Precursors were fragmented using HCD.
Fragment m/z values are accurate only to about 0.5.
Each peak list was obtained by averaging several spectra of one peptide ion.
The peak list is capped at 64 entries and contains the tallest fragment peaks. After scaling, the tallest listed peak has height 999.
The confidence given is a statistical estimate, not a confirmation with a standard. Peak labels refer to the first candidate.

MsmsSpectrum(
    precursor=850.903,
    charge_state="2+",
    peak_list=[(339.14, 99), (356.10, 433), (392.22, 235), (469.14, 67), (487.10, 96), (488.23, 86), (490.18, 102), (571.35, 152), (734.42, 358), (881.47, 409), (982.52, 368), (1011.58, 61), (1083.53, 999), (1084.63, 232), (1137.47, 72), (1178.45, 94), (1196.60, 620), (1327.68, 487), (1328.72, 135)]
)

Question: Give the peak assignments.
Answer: {"y9": 1083.53, "y10": 1196.60, "y11": 1327.68, "b4-H2O": 356.10, "y7": 881.47, "y8": 982.52, "y6": 734.42, "y3": 392.22, "y9 13C": 1084.63, "y11 13C": 1328.72, "b5-H2O": 487.10}

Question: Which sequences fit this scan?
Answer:
1) NSTAMLTTFNEVNMK: 0.99

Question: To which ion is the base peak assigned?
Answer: The ion y9 gives the peak at m/z 1083.53; it corresponds to the last 9 residues (TTFNEVNMK), charge 1+.

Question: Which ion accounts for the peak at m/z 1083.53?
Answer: The annotation at m/z 1083.53 is y9, which stands for the last 9 residues (TTFNEVNMK), charge 1+.

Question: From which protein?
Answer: Dihydrolipoyllysine-residue succinyltransferase component of 2-oxoglutarate dehydrogenase complex (sucB, P0AFG6), residues 197 to 211.

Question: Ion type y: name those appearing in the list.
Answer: y3, y6, y7, y8, y9, y10 and y11.